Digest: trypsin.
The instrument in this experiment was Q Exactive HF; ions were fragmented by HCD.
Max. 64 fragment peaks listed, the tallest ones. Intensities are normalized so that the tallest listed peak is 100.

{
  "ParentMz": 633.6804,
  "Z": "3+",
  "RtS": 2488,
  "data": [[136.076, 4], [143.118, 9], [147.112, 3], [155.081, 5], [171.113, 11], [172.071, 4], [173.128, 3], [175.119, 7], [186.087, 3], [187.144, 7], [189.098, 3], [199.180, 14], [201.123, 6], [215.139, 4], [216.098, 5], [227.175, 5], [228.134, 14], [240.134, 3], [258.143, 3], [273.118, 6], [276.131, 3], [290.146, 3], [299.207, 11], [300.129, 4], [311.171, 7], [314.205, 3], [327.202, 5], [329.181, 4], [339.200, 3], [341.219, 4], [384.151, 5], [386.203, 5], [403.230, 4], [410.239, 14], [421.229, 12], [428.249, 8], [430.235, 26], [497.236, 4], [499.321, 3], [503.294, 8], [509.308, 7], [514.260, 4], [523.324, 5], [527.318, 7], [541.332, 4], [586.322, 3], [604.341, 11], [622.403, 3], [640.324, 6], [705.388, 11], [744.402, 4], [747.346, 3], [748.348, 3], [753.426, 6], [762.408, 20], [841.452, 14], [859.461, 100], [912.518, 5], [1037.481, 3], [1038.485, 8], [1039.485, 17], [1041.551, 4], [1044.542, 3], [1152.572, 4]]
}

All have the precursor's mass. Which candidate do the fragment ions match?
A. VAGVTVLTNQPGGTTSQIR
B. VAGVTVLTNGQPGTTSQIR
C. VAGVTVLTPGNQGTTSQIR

Chosen: B (VAGVTVLTNGQPGTTSQIR). Matching the b and y ions to the spectrum gives 11 for A, 14 for B and 10 for C.

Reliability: 99%
Explained peaks:
175.119: y1
503.294: y4
604.341: y5
705.388: y6
762.408: y7
859.461: y8
430.235: y8++
1044.542: y10
171.113: b2
228.134: b3
327.202: b4
428.249: b5
527.318: b6
912.518: b10
744.402: y7-H2O
841.452: y8-H2O
421.229: y8-H2O++
514.260: y10-NH3++
410.239: b5-H2O
509.308: b6-H2O
143.118: a2
299.207: a4
499.321: a6
155.081: internal PG
172.071: internal NG
173.128: internal VT-CO
186.087: internal GQ
187.144: internal LT-CO
201.123: internal VT
215.139: internal LT
216.098: internal TN
240.134: internal GVT-H2O
258.143: internal GVT
273.118: internal TNG
300.129: internal NGQ
311.171: internal LTN-H2O
314.205: internal TVL
329.181: internal LTN
386.203: internal LTNG